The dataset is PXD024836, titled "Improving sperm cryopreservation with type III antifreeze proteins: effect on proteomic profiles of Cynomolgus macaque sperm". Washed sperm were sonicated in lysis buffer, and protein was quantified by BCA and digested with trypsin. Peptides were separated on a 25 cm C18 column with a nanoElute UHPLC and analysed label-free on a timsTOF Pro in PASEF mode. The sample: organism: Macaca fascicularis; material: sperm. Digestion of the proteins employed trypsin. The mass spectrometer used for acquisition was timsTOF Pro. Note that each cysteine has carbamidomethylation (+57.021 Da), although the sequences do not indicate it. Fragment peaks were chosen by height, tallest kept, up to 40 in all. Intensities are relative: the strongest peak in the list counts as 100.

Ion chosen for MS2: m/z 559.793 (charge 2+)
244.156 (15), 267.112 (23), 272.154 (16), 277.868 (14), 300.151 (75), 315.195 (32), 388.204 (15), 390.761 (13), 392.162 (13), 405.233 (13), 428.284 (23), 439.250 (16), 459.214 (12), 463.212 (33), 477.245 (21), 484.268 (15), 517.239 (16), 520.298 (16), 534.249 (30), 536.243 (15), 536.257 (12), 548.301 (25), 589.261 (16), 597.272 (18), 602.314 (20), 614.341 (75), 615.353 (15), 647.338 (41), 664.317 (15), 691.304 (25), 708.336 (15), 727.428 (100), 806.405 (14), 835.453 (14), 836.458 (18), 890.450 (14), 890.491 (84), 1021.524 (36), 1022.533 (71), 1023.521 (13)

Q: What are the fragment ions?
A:
  315.20 y_3 +APK
  428.28 y_4 +L
  614.34 y_6 +GE
  727.43 y_7 +L
  890.49 y_8 +Y
  1021.52 y_9 +M
  392.16 b_3 +PMY
  691.30 b_6 +LGE
  300.15 int. LGE
  463.21 int. YLGE

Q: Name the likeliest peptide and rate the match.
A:
1. PMYLGELAPK (0.99)

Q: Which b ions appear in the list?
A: b3 and b6.

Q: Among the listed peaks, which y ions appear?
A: y3, y4, y6, y7, y8 and y9.

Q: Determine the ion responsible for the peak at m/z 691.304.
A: The peak at m/z 691.304 is assigned to b_6, which represents the first 6 residues (PMYLGE), charge 1+.